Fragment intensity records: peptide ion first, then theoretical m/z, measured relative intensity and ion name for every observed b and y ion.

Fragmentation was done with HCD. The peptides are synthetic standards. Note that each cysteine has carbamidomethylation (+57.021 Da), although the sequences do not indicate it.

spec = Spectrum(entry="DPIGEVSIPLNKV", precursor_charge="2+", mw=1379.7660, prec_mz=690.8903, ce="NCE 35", mass=[213.087,246.181,326.171,360.224,383.193,435.276,473.308,512.235,570.361,611.304,633.377,683.445,698.336,770.477,811.420,869.545,998.588,1055.609,1168.694], intensity=[500,160,210,200,190,20,40,210,999,90,10,50,50,70,20,50,20,130,20], label=["b2","y2","b3","y3","b4","y8++","y4","b5","y5","b6","y12++","y6","b7","y7","b8","y8","y9","y10","y11"])

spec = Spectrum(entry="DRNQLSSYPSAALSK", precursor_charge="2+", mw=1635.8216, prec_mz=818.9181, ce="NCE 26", mass=[147.113,234.145,272.135,347.229,386.178,418.266,482.728,489.303,514.237,531.254,574.770,576.335,610.289,627.321,645.807,673.388,702.349,714.353,745.865,761.405,801.385,836.451,923.483,964.448,1010.515,1061.501,1123.599,1148.533,1219.570,1290.607,1365.701,1403.691,1490.723], intensity=[303,999,71,484,30,323,71,141,61,50,81,61,192,172,515,686,101,111,131,999,262,91,71,858,141,20,40,91,202,515,61,494,182], label=["y1","y2","b2","y3","b3","y4","b8++","y5","b4","b9++","b10++","y6","b11++","b5","b12++","y7","b13++","b6","b14++","y14++","b7","y8","y9","b8","y10","b9","y11","b10","b11","b12","y13","b13","b14"])

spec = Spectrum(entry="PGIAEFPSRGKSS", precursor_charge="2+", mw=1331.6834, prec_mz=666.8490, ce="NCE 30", mass=[106.050,155.081,193.082,268.166,311.169,339.203,378.198,433.230,468.245,497.751,533.270,570.812,589.812,614.328,615.314,618.323,621.331,718.384,865.453,955.500,994.495,1065.532,1140.616,1178.616,1235.638], intensity=[10,599,30,589,20,360,30,30,330,30,110,290,130,170,180,190,60,999,689,20,529,689,30,80,160], label=["y1","b2","y2","b3","y6++","b4","y4","y8++","b5","y9++","y10++","b11++","y11++","b12++","b6","y12++","y6","y7","y8","b9","y9","y10","b11","y11","y12"])

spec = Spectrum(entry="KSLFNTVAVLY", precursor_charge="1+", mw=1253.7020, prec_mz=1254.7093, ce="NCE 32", mass=[329.218,476.287,590.330,691.377,790.446,861.483,960.551,1073.635], intensity=[170,210,410,420,729,999,939,350], label=["b3","b4","b5","b6","b7","b8","b9","b10"])

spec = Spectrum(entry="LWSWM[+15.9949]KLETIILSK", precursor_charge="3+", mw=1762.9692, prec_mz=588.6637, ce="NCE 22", mass=[147.113,234.145,300.171,347.229,387.203,460.313,481.252,545.773,573.397,596.354,652.839,674.445,689.394,732.910,803.487,825.950], intensity=[10,20,250,20,20,20,20,30,20,20,10,70,90,999,40,130], label=["y1","y2","b2","y3","b3","y4","b7++","b8++","y5","y10++","b10++","y6","y11++","y12++","y7","y13++"])

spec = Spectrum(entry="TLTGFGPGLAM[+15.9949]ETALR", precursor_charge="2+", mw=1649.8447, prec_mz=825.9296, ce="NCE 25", mass=[175.119,215.139,288.203,316.187,359.240,373.208,460.288,520.277,537.784,566.295,577.298,589.330,639.829,668.340,674.351,718.864,731.372,736.366,775.406,807.403,844.456,915.493,920.487,977.508,1074.561,1131.583,1278.651,1335.673,1436.720,1476.740], intensity=[110,290,60,110,80,100,80,180,490,559,140,80,260,330,10,999,30,160,50,470,70,20,80,70,779,939,130,170,130,10], label=["y1","b2","y2","b3","y3","b4","y4","b5","y10++","y11++","b6","y5","y12++","y13++","b7","y14++","b8","y6","y15++","y7","b9","b10","y8","y9","y10","y11","y12","y13","y14","b15"])

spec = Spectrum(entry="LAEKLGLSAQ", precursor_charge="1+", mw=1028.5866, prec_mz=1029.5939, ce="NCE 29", mass=[147.076,185.128,218.114,305.146,314.171,418.230,442.266,475.251,555.350,588.335,612.372,716.430,725.456,812.488,845.473,883.525,916.510], intensity=[60,120,40,50,210,20,480,50,929,280,609,310,999,440,170,569,50], label=["y1","b2","y2","y3","b3","y4","b4","y5","b5","y6","b6","y7","b7","b8","y8","b9","y9"])

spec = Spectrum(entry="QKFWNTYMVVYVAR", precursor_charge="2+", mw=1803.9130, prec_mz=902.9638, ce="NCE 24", mass=[175.119,246.156,257.161,345.224,404.229,508.288,607.356,706.425,837.465,838.935,1000.528,1215.619,1297.640,1401.698,1548.767], intensity=[94,165,118,129,999,505,435,212,505,400,764,976,153,717,694], label=["y1","y2","b2","y3","b3","y4","y5","y6","y7","y13++","y8","y10","b10","y11","y12"])

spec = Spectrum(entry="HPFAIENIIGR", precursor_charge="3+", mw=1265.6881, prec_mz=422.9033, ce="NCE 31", mass=[173.116,175.119,229.658,232.140,235.119,345.224,382.187,453.224,458.309,566.309,572.352,695.351,701.394,809.394,922.478], intensity=[20,230,30,569,360,999,60,450,180,250,280,130,70,150,20], label=["y3++","y1","y4++","y2","b2","y3","b3","b4","y4","b5","y5","b6","y6","b7","b8"])

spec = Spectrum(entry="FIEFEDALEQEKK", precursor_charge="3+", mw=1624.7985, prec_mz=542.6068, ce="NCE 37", mass=[147.113,261.160,275.208,387.721,390.202,404.250,423.240,480.753,532.309,537.271,545.275,618.809,661.352,666.313,683.330,774.436,781.340,845.473,960.500,1089.542,1236.611,1365.653], intensity=[410,639,859,100,240,360,170,160,519,60,180,230,999,20,80,699,40,639,829,539,170,30], label=["y1","b2","y2","y6++","b3","y3","y7++","y8++","y4","b4","y9++","y10++","y5","b5","y11++","y6","b6","y7","y8","y9","y10","y11"])